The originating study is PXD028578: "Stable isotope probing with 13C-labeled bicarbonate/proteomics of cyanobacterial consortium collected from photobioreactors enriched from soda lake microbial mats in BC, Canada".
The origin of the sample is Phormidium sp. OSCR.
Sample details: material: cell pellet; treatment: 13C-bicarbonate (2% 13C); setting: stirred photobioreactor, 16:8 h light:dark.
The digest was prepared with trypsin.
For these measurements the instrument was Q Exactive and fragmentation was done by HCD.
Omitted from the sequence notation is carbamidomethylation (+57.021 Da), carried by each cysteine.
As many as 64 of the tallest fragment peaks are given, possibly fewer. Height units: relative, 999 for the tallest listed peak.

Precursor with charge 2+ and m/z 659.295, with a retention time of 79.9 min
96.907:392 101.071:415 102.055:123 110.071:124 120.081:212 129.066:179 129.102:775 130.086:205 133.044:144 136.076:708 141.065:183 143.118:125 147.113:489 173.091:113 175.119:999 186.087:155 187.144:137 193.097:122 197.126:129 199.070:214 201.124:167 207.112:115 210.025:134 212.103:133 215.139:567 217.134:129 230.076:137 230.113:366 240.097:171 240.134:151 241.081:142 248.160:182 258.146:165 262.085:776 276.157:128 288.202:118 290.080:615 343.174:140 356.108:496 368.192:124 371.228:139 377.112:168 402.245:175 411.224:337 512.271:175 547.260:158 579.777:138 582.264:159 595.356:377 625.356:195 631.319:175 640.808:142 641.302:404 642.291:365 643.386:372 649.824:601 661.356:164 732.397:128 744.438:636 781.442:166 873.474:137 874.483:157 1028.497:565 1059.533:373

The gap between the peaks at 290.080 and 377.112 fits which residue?
They sit 87.032 apart, and that matches serine (S) (residue mass 87.032).

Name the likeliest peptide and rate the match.
CESCGVLTYTK
Reliability: 99%

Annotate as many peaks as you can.
102.055 [immonium E], 129.102 [y1-H2O], 130.086 [y1-NH3], 133.044 [a1], 136.076 [immonium Y], 147.113 [y1], 248.160 [y2], 262.085 [a2], 290.080 [b2], 371.228 [internal GVLT], 377.112 [b3], 411.224 [y3], 512.271 [y4], 625.356 [y5], 781.442 [y7], 1028.497 [y9]

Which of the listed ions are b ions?
b2 and b3.

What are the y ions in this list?
y1, y2, y3, y4, y5, y7 and y9.